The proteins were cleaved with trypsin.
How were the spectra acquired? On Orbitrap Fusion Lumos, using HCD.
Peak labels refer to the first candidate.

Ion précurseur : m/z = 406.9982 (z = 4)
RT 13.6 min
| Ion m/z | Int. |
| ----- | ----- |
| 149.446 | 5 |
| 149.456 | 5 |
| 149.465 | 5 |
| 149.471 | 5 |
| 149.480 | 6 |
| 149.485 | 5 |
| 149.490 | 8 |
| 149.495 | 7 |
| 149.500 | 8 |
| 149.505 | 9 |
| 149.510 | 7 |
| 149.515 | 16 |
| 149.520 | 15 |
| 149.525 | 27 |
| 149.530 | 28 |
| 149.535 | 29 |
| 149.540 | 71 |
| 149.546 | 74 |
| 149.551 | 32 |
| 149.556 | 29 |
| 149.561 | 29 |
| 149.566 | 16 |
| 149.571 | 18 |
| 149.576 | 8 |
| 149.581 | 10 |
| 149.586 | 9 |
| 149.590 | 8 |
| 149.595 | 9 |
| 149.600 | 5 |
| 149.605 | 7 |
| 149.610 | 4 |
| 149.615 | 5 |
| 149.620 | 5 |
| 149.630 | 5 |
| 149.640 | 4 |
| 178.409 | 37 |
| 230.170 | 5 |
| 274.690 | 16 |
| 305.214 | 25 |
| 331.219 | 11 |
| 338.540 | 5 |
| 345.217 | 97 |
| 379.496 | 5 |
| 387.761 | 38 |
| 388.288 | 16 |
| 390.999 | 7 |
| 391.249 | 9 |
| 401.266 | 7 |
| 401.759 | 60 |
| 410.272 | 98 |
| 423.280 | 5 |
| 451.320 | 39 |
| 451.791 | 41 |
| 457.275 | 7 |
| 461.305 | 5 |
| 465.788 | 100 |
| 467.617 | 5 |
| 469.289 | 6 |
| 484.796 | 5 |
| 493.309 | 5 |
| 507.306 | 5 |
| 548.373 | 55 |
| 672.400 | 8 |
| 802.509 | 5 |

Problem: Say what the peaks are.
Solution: y2^2+ (274.690), whole tag (305.214), b3^2+ (345.217), precursor-CH4SO^4+ (390.999), precursor-CH4SO^4+ M+1 (391.249), b4^2+ (401.759), y1 (451.320), b5-NH3^2+ (457.275), b5^2+ (465.788), y2 (548.373), b3-NH3 (672.400), b4 (802.509)

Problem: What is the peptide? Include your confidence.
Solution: (+304.21)-RVEIQM(+15.99)PK(+304.21)
Certainty: 99%

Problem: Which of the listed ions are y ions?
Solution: y1 and y2.

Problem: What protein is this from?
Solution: Septin-9 (SEPTIN9, Q9UHD8), residues 187 to 194.

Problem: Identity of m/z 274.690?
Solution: It is y2^2+ at m/z 274.690: the last 2 residues (PK), charge 2+.